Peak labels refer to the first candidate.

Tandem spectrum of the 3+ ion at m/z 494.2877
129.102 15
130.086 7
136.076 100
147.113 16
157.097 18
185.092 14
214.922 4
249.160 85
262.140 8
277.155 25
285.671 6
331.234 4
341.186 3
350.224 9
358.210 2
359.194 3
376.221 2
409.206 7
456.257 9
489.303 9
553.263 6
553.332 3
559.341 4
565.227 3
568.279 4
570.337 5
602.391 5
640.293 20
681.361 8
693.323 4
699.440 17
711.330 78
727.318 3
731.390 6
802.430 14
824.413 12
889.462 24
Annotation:
y1 +K: 147.113
y3 +QT: 376.221
y4 +L: 489.303
y5 +I: 602.391
y6 +P: 699.440
y6 2+: 350.224
b4: 456.257
b5 2+ +P: 277.155
b6 +Q: 681.361
b6 2+: 341.186
b10 2+: 553.332
y1-H2O: 129.102
y1-NH3: 130.086
y3-H2O: 358.210
y3-NH3: 359.194
Peptide candidates:
- IARDPQTPILQTK (prob. 0.99)
Mods: none; Calculated monoisotopic mass: 1479.8409 Da; Share of listed intensity explained: 24%; Cleavages seen: 8 of 12

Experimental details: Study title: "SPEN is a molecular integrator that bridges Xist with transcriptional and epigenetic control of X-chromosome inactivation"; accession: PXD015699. The sample under study is from Mus musculus. Sample details: material: nuclear extract; extract: GFP-trap immunoprecipitate. Protease used: trypsin. Acquired on Q Exactive HF-X with HCD.